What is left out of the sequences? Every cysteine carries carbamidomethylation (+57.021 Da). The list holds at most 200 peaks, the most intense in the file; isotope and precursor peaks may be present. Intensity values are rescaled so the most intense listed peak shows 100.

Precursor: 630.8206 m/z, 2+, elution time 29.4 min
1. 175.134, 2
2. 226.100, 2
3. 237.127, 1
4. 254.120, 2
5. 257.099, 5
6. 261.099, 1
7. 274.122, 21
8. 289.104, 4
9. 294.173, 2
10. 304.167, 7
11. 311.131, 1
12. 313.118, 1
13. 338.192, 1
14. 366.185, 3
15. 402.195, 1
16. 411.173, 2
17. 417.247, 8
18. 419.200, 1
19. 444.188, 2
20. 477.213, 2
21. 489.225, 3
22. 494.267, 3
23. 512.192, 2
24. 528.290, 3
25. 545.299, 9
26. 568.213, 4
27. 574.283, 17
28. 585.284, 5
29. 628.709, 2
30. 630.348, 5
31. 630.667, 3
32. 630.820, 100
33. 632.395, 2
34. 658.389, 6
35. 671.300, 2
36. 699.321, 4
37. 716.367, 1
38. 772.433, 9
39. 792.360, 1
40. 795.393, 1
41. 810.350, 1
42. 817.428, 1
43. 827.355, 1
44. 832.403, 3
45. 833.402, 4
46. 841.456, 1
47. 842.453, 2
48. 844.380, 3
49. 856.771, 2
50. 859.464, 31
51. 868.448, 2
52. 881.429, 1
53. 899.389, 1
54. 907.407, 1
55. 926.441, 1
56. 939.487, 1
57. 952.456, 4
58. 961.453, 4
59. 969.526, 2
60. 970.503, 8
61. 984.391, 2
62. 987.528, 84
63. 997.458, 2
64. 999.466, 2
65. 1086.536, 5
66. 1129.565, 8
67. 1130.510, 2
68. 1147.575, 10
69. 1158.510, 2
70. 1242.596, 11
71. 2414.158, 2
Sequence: ICQSNLQLER [99%]
Theoretical neutral mass: 1259.6292 Da; Backbone bonds with an ion: 9 of 9; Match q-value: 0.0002; Source protein: Integrin alpha-7 (Itga7, Q61738); Taxon: Mus musculus; Measured neutral mass: 1259.627 Da
Assignments:
mz,ion
304.167,y2
417.247,y3
545.299,y4
658.389,y5
772.433,y6
859.464,y7
987.528,y8
494.267,y8^2+
1147.575,y9
574.283,y9^2+
274.122,b2
1086.536,b9
841.456,y7-H2O
842.453,y7-NH3
969.526,y8-H2O
970.503,y8-NH3
1129.565,y9-H2O
699.321,b6-NH3
939.487,b8-H2O
630.820,precursor^2+

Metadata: Sample organism: Mus musculus. Sample details: time: adult. Enzyme used for proteolysis: trypsin. The data come from TripleTOF 5600.